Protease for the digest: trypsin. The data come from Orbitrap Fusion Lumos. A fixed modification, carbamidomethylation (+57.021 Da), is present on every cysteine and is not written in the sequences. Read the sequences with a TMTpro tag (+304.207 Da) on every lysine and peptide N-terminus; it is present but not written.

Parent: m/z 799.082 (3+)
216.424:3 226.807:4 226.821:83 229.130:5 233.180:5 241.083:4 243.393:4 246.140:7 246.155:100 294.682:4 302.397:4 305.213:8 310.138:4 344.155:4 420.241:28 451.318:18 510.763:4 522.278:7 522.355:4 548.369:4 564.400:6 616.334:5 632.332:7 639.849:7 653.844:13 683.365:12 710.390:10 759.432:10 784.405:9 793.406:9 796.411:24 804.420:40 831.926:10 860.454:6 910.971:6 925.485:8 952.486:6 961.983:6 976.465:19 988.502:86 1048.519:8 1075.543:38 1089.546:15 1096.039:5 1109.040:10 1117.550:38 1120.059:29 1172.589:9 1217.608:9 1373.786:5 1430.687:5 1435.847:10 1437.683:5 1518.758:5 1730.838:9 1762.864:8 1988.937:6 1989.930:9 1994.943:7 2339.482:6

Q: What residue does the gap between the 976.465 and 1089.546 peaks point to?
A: Gap 113.081: leucine or isoleucine (L/I), residue mass 113.084.

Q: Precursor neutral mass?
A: By the relation M = (m/z − 1.00728) × 3, M is 2394.224 Da.

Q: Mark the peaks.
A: 229.130 is y2-NH3; 246.155 is y2; 305.213 is whole tag; 344.155 is y3-NH3; 420.241 is b1; 616.334 is b3-NH3; 632.332 is y6; 653.844 is b9^2; 710.390 is b10^2; 793.406 is parent-NH3^3; 796.411 is b12^2; 804.420 is y8; 831.926 is b13^2; 860.454 is b5-NH3; 910.971 is b15^2; 952.486 is b16-H2O^2; 976.465 is y10; 988.502 is y19^2; 1048.519 is b7-NH3; 1075.543 is b18^2; 1089.546 is y11; 1217.608 is y12; 1518.758 is y15; 1762.864 is y17

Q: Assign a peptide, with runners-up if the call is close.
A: N[Deamidated]GRPFMGLQLGDATGTIDAR [99%]

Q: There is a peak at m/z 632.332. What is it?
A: For m/z 632.332, the assignment is y6: the last 6 residues (GTIDAR), charge 1+.

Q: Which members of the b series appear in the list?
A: b1, b9, b10, b12, b13, b15 and b18.

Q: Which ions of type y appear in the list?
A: y2, y6, y8, y10, y11, y12, y15, y17 and y19.

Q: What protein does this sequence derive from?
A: HD-hydrolase domain containing protein (Bd3117, Q6MIN6), residues 31 to 50.